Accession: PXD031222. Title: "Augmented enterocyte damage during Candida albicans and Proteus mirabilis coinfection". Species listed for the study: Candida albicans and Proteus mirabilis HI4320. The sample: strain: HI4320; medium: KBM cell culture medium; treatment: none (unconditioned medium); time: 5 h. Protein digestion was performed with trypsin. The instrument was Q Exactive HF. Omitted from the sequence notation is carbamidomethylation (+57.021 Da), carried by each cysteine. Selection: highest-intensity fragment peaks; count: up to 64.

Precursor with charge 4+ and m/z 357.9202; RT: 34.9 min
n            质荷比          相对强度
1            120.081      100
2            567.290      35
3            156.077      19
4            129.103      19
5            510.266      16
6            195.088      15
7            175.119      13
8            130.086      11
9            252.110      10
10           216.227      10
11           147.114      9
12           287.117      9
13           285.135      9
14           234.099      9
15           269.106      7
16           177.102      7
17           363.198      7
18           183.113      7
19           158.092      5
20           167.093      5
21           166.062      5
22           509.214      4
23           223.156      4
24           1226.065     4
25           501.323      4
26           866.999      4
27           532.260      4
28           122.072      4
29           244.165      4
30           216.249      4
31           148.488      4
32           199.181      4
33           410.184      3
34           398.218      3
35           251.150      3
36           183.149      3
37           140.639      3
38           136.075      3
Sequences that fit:
- HGGQEVFHIHMH | fairly confident, 85%
Mods: none
Monoisotopic mass: 1427.6517 Da
Precursor error: +0.0 ppm
Matched intensity: 51%
Bonds covered: 5 of 11
Protein: Nucleotide-binding protein (PMI0869, B4EVE3)
Species: Proteus mirabilis
Precursor neutral mass: 1427.652 Da
Cleavage: one end was not made by the enzyme
Stretches of unproven order: H1-G2, Q4-E5, V6-H10
Fragment assignments: y1 = 156.077, y2 = 287.117, b2 = 195.088, b3 = 252.110, b5 = 509.214, y2-H2O = 269.106, b3-H2O = 234.099, a2 = 167.093, int(HI-CO) = 223.156, int(HI) = 251.150, int(FH) = 285.135, int(FHI) = 398.218, imm F = 120.081